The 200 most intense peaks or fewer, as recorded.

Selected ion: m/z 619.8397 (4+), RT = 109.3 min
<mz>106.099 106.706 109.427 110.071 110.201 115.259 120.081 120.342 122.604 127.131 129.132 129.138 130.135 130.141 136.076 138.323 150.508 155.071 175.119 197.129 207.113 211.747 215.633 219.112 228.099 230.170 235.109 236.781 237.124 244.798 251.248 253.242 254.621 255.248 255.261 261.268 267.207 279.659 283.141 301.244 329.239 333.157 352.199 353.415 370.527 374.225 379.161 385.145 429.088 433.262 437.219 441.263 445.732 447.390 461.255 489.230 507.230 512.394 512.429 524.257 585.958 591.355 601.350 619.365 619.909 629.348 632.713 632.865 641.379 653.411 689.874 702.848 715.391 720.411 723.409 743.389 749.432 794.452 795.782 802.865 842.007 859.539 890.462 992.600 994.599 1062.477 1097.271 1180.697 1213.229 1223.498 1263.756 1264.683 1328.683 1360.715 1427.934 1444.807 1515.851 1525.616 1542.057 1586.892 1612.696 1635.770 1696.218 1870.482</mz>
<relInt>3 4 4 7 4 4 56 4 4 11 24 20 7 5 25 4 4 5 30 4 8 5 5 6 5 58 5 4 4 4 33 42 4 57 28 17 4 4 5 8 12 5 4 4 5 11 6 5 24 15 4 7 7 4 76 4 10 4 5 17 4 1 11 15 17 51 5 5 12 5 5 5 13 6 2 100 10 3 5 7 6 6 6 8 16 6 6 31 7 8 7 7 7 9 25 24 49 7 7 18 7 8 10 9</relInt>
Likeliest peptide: (tmt)-SGSPANFAAYTSVLK(tmt)PHDR
Confidence: very strong, 99%
Molecular formula: C105[13C]8H176N28[15N]2O32 | Calculated monoisotopic mass: 2475.3276 Da | Error: +0.8 ppm | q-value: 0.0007 | Protein: Serine hydroxymethyltransferase (A0A3Q2C8F6) | Protein positions: 170-188 | Species: Cyprinodon variegatus | Measured neutral mass: 2475.330 Da | Peptide ends: one end was not made by the enzyme
Ions assigned:
110.071 → Imm-H
120.081 → Imm-F
127.131 → tag reporter
129.132 → tag reporter
129.138 → tag reporter
130.135 → tag reporter
130.141 → tag reporter
136.076 → Imm-Y
175.119 → y1
207.113 → int. AY-CO
219.112 → int. FA
230.170 → tag ion
235.109 → int. AY
283.141 → int. PAN
333.157 → int. ANF
374.225 → b2
433.262 → a3
441.263 → y5^2
461.255 → b3
507.230 → y4-NH3
524.257 → y4
601.350 → a5
629.348 → b5
632.865 → y9-NH3^2
641.379 → y9^2
715.391 → a6
743.389 → b6
749.432 → y11-H2O^2
890.462 → b7
994.599 → y6
1180.697 → y8
1263.756 → y9-H2O
1444.807 → y10
1515.851 → y11
1586.892 → y12

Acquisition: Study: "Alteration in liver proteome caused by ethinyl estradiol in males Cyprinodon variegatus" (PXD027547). The sample was prepared from Cyprinodon variegatus. Proteins were subjected to digestion with trypsin. The measurements were made on LTQ Orbitrap Elite.